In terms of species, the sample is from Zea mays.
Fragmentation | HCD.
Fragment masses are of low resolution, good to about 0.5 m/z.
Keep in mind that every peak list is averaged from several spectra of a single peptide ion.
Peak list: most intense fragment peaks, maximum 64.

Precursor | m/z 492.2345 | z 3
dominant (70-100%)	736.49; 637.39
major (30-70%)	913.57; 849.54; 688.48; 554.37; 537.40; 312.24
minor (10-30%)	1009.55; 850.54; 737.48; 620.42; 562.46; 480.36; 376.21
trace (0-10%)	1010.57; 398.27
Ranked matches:
- VSTNC[Carbamidomethyl]LVM[Oxidation]QNHR: 90%
Modifications: carbamidomethylation on C5 and oxidation on M8 | Intensity explained: 39%
Ion assignments:
| m/z | ion |
|---|---|
| 312.24 | y2 |
| 537.40 | y8++ |
| 554.37 | y4 |
| 562.46 | b5 |
| 688.48 | y11++ |
| 913.57 | y7 |